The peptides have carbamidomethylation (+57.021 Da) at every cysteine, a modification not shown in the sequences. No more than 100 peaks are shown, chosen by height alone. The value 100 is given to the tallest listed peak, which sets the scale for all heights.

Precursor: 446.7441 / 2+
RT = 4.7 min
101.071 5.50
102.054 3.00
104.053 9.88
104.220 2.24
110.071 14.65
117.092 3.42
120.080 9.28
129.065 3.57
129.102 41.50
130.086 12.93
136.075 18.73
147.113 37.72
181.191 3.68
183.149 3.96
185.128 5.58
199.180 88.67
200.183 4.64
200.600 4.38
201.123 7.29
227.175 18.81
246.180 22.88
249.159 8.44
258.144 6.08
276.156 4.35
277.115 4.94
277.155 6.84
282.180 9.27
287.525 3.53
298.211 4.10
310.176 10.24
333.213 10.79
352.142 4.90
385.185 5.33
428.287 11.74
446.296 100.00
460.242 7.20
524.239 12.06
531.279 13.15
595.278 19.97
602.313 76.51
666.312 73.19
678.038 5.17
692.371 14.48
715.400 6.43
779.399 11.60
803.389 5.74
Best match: LLAATM[Oxidation]EK
Confidence: secure, 99%
PTMs: oxidation on M6
Elemental formula: C38H69N9O13S
Observed mass: 891.474 Da
Annotation:
102.054  imm(E)
104.053  imm(M)
129.102  y1-H2O
130.086  y1-NH3
147.113  y1
185.128  LA internal
199.180  a2
200.183  a2 isotope
227.175  b2
258.144  y2-H2O
276.156  y2
298.211  b3
460.242  y4-CH4SO
524.239  y4
531.279  y5-CH4SO
595.278  y5
602.313  y6-CH4SO
666.312  y6
715.400  y7-CH4SO
779.399  y7

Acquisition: Digestion: trypsin. Spectrometer: Orbitrap Fusion Lumos.